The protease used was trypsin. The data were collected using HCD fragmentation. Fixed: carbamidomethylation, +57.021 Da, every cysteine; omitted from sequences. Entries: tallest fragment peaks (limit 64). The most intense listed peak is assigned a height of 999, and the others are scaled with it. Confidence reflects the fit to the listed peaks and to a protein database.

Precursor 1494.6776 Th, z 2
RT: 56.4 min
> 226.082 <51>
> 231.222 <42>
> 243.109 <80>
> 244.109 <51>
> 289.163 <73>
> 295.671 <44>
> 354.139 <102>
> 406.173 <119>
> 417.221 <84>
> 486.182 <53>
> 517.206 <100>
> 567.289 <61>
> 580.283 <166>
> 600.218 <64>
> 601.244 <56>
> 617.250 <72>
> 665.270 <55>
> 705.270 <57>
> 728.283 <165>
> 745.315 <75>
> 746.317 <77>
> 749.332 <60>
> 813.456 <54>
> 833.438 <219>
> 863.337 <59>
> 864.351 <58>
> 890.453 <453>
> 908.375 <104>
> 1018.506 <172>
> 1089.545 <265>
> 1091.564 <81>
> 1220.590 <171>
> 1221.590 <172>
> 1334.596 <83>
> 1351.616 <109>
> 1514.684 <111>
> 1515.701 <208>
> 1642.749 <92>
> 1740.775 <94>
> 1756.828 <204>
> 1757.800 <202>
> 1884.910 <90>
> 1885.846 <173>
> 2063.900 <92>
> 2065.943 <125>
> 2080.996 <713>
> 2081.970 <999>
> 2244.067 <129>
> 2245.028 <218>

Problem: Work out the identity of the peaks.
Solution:
int QN 243.109
b2 244.109
y2 289.163
int NQY 406.173
y3 417.221
b4-NH3 486.182
int PVQNQ 567.289
y4 580.283
b5-NH3 600.218
b5 617.250
b6-NH3 728.283
b6 745.315
y13-NH3^2 749.332
y7 833.438
y8 890.453
b7 908.375
y9 1018.506
y10 1089.545
y11 1220.590
y11 M+1 1221.590
y12-NH3 1334.596
y12 1351.616
y13 1514.684
y14 1642.749
y18 2080.996
y19 2244.067

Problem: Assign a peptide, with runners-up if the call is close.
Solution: WGMQNQYPVQNQYMMAQGPGVYQNR
Probability correct: 99%

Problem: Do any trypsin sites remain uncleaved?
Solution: None.

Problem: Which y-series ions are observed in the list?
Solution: y2, y3, y4, y7, y8, y9, y10, y11, y12, y13, y14, y18 and y19.